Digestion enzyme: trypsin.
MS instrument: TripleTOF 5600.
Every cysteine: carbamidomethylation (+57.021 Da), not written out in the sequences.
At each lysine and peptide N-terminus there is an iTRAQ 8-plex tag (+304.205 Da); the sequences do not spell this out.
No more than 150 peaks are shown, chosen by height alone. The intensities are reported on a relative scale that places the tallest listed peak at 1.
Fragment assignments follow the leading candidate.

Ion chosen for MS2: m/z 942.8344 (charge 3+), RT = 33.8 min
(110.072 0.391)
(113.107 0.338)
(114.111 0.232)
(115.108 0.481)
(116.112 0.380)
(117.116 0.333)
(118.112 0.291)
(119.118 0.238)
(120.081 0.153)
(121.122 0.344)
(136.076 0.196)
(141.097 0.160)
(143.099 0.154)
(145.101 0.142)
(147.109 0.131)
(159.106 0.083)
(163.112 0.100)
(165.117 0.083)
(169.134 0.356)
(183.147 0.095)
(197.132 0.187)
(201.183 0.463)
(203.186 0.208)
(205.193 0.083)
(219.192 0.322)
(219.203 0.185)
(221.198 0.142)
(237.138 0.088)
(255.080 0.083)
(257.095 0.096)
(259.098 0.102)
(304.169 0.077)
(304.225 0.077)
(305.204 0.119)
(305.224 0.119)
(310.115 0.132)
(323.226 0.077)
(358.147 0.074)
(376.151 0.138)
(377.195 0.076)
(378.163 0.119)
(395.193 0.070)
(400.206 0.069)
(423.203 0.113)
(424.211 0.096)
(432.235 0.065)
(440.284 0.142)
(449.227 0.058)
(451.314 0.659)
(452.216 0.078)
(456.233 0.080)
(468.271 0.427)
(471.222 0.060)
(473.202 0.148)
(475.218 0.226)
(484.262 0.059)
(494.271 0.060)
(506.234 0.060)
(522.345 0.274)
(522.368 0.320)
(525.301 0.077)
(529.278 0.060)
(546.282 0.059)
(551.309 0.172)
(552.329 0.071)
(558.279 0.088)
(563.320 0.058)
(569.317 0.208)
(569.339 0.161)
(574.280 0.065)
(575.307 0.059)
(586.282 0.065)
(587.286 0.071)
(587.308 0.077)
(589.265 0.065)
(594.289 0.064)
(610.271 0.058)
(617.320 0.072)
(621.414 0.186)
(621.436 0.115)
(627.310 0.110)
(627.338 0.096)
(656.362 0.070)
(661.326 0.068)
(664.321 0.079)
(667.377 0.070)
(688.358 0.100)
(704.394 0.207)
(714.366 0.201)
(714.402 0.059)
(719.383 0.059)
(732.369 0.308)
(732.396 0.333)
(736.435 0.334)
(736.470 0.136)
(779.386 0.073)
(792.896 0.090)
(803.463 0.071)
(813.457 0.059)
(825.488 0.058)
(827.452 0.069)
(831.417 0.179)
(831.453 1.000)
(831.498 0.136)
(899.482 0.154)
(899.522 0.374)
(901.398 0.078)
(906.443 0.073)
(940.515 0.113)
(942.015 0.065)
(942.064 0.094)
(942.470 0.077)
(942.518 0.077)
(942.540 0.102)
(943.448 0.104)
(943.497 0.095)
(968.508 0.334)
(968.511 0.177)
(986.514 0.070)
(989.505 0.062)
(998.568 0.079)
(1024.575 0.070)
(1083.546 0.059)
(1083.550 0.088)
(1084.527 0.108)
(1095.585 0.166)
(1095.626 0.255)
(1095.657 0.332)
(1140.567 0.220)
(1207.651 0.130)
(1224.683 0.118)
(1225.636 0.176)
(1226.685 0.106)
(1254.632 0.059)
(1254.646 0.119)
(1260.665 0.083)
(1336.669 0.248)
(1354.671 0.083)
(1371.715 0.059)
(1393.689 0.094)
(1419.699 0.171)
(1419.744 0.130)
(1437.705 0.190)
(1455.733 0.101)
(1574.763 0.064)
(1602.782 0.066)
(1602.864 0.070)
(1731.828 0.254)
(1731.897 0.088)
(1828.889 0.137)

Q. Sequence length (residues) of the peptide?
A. It contains 19 residues.

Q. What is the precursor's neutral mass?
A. With 1.00728 as the proton mass, (m/z − 1.00728) × 3 = 2825.481 Da.

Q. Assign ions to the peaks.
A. 451.31 [y1 +K]; 522.35 [y2 +A]; 621.41 [y3 +V]; 736.44 [y4 +D]; 899.52 [y5 +Y]; 998.57 [y6 +V]; 1095.63 [y7 +P]; 1224.68 [y8 +E]; 1371.72 [y9 +F]; 468.27 [b1 +Y]; 569.32 [b2 +T]; 732.40 [b3 +Y]; 831.45 [b4 +V]; 968.51 [b5 +H]; 1083.55 [b6 +N[+0.9840]]; 1140.57 [b7 +G]; 627.34 [b8++ +L]; 1354.67 [b9 +T]; 1455.73 [b10 +T]; 1602.78 [b11 +F]; 1731.83 [b12 +E]; 1828.89 [b13 +P]; 1207.65 [y8-NH3]; 989.51 [y15-H2O++]; 551.31 [b2-H2O]; 714.37 [b3-H2O]; 1336.67 [b9-H2O]; 1437.71 [b10-H2O]; 792.90 [b11-H2O++]; 906.44 [b13-NH3++]; 440.28 [a1]; 704.39 [a3]; 940.52 [a5]; 310.12 [int. HN[+0.9840]G]; 378.16 [int. TFE]; 475.22 [int. TFEP]; 574.28 [int. PVYDV]; 110.07 [immonium H]; 136.08 [immonium Y]; 113.11 [reporter]; 114.11 [reporter]; 115.11 [reporter]; 116.11 [reporter]; 117.12 [reporter]; 118.11 [reporter]; 119.12 [reporter]; 121.12 [reporter]

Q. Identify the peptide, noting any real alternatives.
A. {"YTYVHN[+0.9840]GLTTFEPVYDVAK": "98%"}

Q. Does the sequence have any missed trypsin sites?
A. No site was missed.